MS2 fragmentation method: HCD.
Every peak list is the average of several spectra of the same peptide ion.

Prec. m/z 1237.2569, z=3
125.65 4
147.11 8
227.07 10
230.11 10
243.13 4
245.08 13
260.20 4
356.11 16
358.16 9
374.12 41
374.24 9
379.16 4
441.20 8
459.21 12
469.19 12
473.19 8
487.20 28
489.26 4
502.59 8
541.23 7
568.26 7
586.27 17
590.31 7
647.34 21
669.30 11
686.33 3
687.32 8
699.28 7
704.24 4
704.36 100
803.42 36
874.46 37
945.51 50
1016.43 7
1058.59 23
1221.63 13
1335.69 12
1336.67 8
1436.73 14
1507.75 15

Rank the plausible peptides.
EDEIVTEEANSNTEEGLTQLATNYIAAVGGTDNLK
Confidence: 0.99

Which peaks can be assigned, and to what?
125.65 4 ?
147.11 8 y1
227.07 10 b2-H2O
230.11 10 TQ internal
243.13 4 EI internal
245.08 13 b2
260.20 4 y2
356.11 16 b3-H2O
358.16 9 DEI internal
374.12 41 b3
374.24 9 y3
379.16 4 TNY internal
441.20 8 ?
459.21 12 a4
469.19 12 b4-H2O
473.19 8 ?
487.20 28 b4
489.26 4 y4
502.59 8 ?
541.23 7 ?
568.26 7 b5-H2O
586.27 17 b5
590.31 7 y5
647.34 21 y6
669.30 11 b6-H2O
686.33 3 y7-H2O
687.32 8 b6
699.28 7 ?
704.24 4 ?
704.36 100 y7
803.42 36 y8
874.46 37 y9
945.51 50 y10
1016.43 7 b9
1058.59 23 y11
1221.63 13 y12
1335.69 12 y13
1336.67 8 ?
1436.73 14 y14
1507.75 15 y15